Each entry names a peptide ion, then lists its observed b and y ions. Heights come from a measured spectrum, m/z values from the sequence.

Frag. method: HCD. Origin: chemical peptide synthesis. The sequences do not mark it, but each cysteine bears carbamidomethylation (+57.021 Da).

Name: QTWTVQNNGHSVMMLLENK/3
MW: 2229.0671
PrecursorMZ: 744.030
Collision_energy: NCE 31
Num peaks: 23
147.113 312 y(1)
230.114 437 b(2)
261.156 999 y(2)
390.198 437 y(3)
416.193 62 b(3)
503.282 500 y(4)
601.307 125 y(10)^2
616.366 250 y(5)
629.818 62 y(11)^2
686.839 125 y(12)^2
747.407 312 y(6)
807.890 562 y(14)^2
857.424 749 y(15)^2
858.410 250 b(7)
878.447 375 y(7)
907.948 749 y(16)^2
977.516 250 y(8)
1000.988 437 y(17)^2
1051.511 125 y(18)^2
1064.548 500 y(9)
1201.607 125 y(10)
1258.628 125 y(11)
1486.714 62 y(13)

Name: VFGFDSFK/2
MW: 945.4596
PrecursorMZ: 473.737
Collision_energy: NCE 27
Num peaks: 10
147.113 20 y(1)
247.144 130 b(2)
294.181 30 y(2)
304.166 20 b(3)
381.213 60 y(3)
424.203 60 y(7)^2
496.240 40 y(4)
643.309 50 y(5)
700.330 999 y(6)
847.398 440 y(7)

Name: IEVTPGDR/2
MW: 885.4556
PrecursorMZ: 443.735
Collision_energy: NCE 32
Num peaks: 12
175.119 270 y(1)
222.614 80 y(4)^2
243.134 579 b(2)
273.138 20 y(5)^2
290.146 10 y(2)
342.202 40 b(3)
347.167 30 y(3)
443.250 30 b(4)
444.220 629 y(4)
545.268 390 y(5)
644.336 999 y(6)
773.379 400 y(7)

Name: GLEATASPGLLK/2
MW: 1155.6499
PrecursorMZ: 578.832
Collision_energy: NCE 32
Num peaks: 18
147.113 230 y(1)
171.113 999 b(2)
260.197 190 y(2)
300.155 490 b(3)
371.193 130 b(4)
373.281 50 y(3)
393.740 30 y(8)^2
430.302 60 y(4)
472.240 50 b(5)
493.779 20 y(10)^2
527.355 909 y(5)
543.277 20 b(6)
614.387 679 y(6)
685.424 649 y(7)
727.362 20 b(8)
786.472 829 y(8)
857.509 759 y(9)
986.552 280 y(10)

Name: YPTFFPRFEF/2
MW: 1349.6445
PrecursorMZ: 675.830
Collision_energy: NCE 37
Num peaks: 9
166.086 529 y(1)
261.123 150 b(2)
362.171 60 b(3)
695.351 809 y(5)
842.420 789 y(6)
909.462 60 b(7)
989.488 949 y(7)
1090.536 999 y(8)
1187.588 210 y(9)